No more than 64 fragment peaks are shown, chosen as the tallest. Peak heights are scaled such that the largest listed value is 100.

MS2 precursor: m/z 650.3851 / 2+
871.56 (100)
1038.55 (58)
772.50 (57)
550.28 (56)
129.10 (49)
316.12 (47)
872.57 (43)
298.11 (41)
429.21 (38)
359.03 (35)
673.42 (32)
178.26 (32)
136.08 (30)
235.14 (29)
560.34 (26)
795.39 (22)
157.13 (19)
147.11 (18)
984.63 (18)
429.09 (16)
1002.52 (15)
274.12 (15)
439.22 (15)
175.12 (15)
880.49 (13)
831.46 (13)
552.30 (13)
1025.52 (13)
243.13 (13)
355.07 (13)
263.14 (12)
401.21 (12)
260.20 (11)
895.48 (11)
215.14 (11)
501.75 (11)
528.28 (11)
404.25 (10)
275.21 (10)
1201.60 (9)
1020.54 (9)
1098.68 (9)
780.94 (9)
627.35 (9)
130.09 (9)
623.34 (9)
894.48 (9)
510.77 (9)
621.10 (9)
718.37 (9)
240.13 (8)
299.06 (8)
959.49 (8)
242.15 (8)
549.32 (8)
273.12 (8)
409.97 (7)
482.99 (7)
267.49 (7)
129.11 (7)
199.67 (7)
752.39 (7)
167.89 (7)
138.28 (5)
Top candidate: [+43.0058]-GTNIVVLGVEKK (good, 85%)
Modified residues: carbamylation on the N-terminus
Theoretical neutral mass: 1298.7558 Da
Intensity explained: 41%
Bonds covered: 9 of 11
Protein's organism: Mus musculus
Observed mass: 1298.756 Da
Explained peaks:
147.11,y1
275.21,y2
404.25,y3
560.34,y5
673.42,y6
772.50,y7
871.56,y8
984.63,y9
1098.68,y10
316.12,b3
429.21,b4
528.28,b5
627.35,b6
129.10,y1-H2O
130.09,y1-NH3
298.11,b3-H2O
401.21,a4

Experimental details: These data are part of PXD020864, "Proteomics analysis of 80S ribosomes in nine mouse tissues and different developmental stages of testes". Sample species: Mus musculus. Recorded for this sample: material: testis; time: adult; extract: 80S ribosome (monosome) proteins. Proteolysis: trypsin. Peptides were fragmented with HCD and the spectra were recorded on Orbitrap Fusion Lumos.